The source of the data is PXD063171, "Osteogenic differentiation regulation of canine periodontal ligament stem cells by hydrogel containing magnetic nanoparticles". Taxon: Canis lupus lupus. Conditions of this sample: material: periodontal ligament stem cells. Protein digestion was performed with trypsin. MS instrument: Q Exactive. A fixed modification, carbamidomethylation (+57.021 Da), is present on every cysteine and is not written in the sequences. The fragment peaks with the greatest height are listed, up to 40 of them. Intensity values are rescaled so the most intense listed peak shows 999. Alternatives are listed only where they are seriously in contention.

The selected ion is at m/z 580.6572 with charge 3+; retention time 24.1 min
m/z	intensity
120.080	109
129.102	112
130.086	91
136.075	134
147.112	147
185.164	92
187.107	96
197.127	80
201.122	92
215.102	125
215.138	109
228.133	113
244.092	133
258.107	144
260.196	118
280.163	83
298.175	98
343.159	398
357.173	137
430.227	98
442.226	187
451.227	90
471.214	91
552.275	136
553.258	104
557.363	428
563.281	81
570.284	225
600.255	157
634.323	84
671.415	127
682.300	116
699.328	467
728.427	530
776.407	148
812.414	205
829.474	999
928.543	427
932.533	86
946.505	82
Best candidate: VDQVQEIVTGNPTVIK, probability 99%
Mods: none | Calculated mass: 1738.9465 Da | Intensity explained: 80% | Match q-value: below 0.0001 | Organism: Canis lupus | Measured neutral mass: 1738.950 Da
Peak labels: 129.102 is y1-18, 130.086 is y1-17, 147.112 is y1, 187.107 is a2, 201.122 is internal VT, 215.102 is b2, 228.133 is internal QV, 244.092 is internal DQ, 258.107 is internal QE, 260.196 is y2, 280.163 is internal PTV-18, 298.175 is internal PTV, 343.159 is b3, 357.173 is internal VQE, 442.226 is b4, 471.214 is internal DQVQ, 552.275 is b5-18, 553.258 is b5-17, 557.363 is y5, 570.284 is b5, 682.300 is b6-17, 699.328 is b6, 728.427 is y7, 812.414 is b7, 829.474 is y8, 928.543 is y9